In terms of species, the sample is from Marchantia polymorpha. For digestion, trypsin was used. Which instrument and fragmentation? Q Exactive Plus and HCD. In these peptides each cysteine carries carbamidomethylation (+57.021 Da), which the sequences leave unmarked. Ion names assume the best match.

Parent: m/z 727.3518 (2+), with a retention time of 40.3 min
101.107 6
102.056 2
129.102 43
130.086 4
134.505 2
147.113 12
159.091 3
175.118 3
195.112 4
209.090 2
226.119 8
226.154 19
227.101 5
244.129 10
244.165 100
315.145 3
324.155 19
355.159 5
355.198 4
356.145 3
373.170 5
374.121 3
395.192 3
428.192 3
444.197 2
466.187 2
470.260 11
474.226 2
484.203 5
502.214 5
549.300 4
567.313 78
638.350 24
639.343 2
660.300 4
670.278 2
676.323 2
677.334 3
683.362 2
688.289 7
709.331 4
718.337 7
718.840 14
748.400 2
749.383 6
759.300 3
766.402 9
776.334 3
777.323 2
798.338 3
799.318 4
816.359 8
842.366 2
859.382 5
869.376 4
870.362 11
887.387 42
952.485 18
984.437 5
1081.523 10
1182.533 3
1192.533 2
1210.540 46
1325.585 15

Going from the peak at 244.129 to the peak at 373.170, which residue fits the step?
The separation is 129.041, consistent with glutamate (E) at residue mass 129.043.

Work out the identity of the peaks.
mz,ion
147.11,y1 +K
244.17,y2 +P
470.26,y4 +PE
567.31,y5 +P
638.35,y6 +A
766.40,y7 +Q
952.49,y8 +W
1081.52,y9 +E
1325.59,y11 +DE
244.13,b2 +KD
373.17,b3 +E
502.21,b4 +E
688.29,b5 +W
816.36,b6 +Q
887.39,b7 +A
444.20,b7^2
984.44,b8 +P
1210.54,b10 +PE
129.10,y1-H2O
130.09,y1-NH3
226.15,y2-H2O
355.20,y3-H2O
549.30,y5-H2O
748.40,y7-H2O
749.38,y7-NH3
226.12,b2-H2O
227.10,b2-NH3
355.16,b3-H2O
356.15,b3-NH3
484.20,b4-H2O
670.28,b5-H2O
798.34,b6-H2O
799.32,b6-NH3
869.38,b7-H2O
870.36,b7-NH3
1192.53,b10-H2O
101.11,a1
660.30,a5
1182.53,a10
718.34,precursor-H2O^2
718.84,precursor-NH3^2
195.11,int. PP
315.15,int. WQ
324.16,int. PPE
374.12,int. DEE
395.19,int. APPE
102.06,imm E
159.09,imm W

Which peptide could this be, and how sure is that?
{"KDEEWQAPPEPK": "99%"}

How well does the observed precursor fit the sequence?
The mass error is +0.4 ppm, as the calculated m/z is 727.3515.